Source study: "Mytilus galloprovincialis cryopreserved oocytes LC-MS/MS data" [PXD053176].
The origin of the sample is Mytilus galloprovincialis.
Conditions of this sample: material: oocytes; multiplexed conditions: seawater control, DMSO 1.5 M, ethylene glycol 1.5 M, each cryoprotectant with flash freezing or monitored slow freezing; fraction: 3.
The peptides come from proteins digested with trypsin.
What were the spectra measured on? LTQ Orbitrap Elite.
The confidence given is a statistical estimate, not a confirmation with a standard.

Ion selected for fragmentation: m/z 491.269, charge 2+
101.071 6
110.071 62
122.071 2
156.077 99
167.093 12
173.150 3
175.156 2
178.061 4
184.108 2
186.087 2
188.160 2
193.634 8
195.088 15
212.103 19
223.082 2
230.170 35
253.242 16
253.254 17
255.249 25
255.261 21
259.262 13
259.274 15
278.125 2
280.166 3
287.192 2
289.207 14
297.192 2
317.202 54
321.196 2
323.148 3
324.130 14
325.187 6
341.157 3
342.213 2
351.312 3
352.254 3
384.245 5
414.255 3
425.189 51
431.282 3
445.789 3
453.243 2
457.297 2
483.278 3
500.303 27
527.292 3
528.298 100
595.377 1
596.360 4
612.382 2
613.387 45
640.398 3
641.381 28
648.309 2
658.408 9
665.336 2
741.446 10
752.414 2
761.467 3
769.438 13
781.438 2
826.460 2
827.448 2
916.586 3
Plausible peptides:
1. [+229.1629]-SPNLQGH, strong, 95%
Elemental formula: C39[13C]4H69N12[15N]O13
Calculated monoisotopic mass: 980.5242 Da
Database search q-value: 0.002
Protein: Vitellogenin (MGAL_10B083961, A0A8B6F3S5)
Protein's organism: Mytilus galloprovincialis
Precursor neutral mass: 980.523 Da
Specificity: one end was not made by the enzyme
Fragment matches:
  156.077 y1
  341.157 y3
  665.336 y6
  317.202 b1
  414.255 b2
  528.298 b3
  641.381 b4
  769.438 b5
  826.460 b6
  195.088 y2-H2O
  323.148 y3-H2O
  324.130 y3-NH3
  648.309 y6-NH3
  752.414 b5-NH3
  289.207 a1
  500.303 a3
  613.387 a4
  741.446 a5
  184.108 int(PN-CO)
  186.087 int(QG)
  212.103 int(PN)
  325.187 int(PNL)
  453.243 int(PNLQ)
  101.071 immonium Q
  110.071 immonium H
  230.170 whole tag